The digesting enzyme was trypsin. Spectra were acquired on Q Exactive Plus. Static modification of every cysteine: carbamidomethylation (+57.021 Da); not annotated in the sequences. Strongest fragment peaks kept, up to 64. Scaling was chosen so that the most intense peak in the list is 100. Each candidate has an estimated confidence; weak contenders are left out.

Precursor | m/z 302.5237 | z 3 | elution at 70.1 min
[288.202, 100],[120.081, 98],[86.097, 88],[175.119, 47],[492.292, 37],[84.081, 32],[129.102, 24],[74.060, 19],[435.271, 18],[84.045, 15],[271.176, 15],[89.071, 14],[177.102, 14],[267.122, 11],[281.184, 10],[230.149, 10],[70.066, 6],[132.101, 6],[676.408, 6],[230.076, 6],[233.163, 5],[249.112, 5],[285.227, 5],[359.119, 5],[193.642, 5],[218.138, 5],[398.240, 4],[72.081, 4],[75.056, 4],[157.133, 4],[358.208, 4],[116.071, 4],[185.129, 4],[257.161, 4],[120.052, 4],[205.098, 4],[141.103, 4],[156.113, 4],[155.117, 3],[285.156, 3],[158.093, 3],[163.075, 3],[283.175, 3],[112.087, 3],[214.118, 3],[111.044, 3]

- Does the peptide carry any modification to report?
  Nope.

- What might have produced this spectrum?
  TKALGFLR - 0.98

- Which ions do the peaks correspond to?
  175.119  y1
288.202  y2
435.271  y3
218.138  y3²⁺
492.292  y4
676.408  y6
230.149  b2
158.093  y1-NH3
271.176  y2-NH3
283.175  b3-H2O
74.060  a1
157.133  int(AL-CO)
177.102  int(GF-CO)
185.129  int(AL)
205.098  int(GF)
84.081  imm K-NH3
86.097  imm L/I
112.087  imm R-NH3
120.081  imm F

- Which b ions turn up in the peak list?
  b2.

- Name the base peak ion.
  The peak at m/z 288.202 is y2: the last 2 residues (LR), charge 1+.

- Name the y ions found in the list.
  y1, y2, y3, y4 and y6.